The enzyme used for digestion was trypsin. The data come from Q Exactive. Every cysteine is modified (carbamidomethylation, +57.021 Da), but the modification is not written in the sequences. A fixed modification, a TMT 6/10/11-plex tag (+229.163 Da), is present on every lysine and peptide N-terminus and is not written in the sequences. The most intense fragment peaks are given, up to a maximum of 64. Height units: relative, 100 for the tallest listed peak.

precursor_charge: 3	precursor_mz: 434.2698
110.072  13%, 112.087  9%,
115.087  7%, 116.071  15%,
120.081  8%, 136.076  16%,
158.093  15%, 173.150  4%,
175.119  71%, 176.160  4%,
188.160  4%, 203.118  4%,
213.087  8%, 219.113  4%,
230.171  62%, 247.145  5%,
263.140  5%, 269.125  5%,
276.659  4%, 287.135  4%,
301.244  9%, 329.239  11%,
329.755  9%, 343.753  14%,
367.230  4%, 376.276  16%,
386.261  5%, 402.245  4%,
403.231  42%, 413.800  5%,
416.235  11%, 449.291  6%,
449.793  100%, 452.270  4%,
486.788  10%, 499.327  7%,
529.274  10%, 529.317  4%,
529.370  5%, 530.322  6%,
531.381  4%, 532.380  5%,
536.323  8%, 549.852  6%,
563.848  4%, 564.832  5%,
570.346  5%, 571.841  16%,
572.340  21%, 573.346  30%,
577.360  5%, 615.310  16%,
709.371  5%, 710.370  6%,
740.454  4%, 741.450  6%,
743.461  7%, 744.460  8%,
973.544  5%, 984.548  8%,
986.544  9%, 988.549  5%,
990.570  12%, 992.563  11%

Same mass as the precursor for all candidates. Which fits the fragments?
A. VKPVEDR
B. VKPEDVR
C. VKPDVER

Option C: VKPDVER. Tally of matched b and y ions: 6 for A, 6 for B and 9 for C.

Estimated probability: 0.95
Annotation: 112.087 R-NH3 immonium; 158.093 y1-NH3+; 175.119 y1+; 213.087 internal-PD; 230.171 tag ion; 287.135 y2-NH3+; 301.244 a1+; 329.239 b1+; 343.753 b2++; 403.231 y3+; 449.793 b4++; 486.788 y6++; 499.327 b5++; 563.848 b6++; 570.346 internal-KPD; 615.310 y5+